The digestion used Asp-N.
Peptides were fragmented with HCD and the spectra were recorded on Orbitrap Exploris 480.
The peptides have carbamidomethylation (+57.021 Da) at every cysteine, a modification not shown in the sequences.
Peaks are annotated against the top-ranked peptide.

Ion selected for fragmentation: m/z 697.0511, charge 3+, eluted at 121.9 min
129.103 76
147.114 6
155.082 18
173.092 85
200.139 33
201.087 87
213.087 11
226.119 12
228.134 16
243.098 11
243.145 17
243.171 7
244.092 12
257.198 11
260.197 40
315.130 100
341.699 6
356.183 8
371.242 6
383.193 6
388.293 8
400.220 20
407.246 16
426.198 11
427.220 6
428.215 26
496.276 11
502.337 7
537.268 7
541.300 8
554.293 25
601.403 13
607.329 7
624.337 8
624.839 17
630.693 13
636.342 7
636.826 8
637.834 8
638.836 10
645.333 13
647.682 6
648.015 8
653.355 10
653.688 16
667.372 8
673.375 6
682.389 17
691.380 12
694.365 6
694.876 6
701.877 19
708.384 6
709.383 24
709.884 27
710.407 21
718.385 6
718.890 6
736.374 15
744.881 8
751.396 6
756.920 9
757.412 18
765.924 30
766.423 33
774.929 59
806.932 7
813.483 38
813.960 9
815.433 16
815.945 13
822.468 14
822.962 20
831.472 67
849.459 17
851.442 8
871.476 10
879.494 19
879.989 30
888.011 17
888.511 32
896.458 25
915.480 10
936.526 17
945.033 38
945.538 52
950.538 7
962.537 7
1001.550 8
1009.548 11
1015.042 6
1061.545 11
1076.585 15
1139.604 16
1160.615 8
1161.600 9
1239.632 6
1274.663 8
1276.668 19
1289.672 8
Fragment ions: 260.197 -> y2+, 388.293 -> y3+, 502.337 -> y4+, 601.403 -> y5+, 813.483 -> y7+, 407.246 -> y7++, 950.538 -> y8+, 710.407 -> y12++, 774.929 -> y13++, 831.472 -> y14++, 888.011 -> y15++, 945.033 -> y16++, 1009.548 -> y17++, 673.375 -> y17+++, 201.087 -> b2+, 315.130 -> b3+, 428.215 -> b4+, 541.300 -> b5+, 1139.604 -> b10+, 1276.668 -> b11+, 638.836 -> b11++, 744.881 -> b13++, 915.480 -> b16++, 243.171 -> y2-NH3+, 765.924 -> y13-H2O++, 766.423 -> y13-NH3++, 822.468 -> y14-H2O++, 822.962 -> y14-NH3++, 879.494 -> y15-NH3++, 936.526 -> y16-NH3++, 173.092 -> a2+, 400.220 -> a4+, 691.380 -> prec-NH3+++, 200.139 -> int NL-CO, 213.087 -> int PD, 228.134 -> int NL, 243.145 -> int NK, 244.092 -> int EN, 257.198 -> int KK, 371.242 -> int NKK, 426.198 -> int PDVN, 554.293 -> int PDVNK, 682.389 -> int PDVNKK, 879.989 -> y15-NH3++ isotope, 888.511 -> y15++ isotope, 945.538 -> y16++ isotope
Best candidate: AENLLEALREHPDVNKKI
Est. probability: 99%
Monoisotopic mass: 2088.1328 Da
Intensity explained: 65%
Cleavages seen: 12 of 17
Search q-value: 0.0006
Termini: one end was not made by the enzyme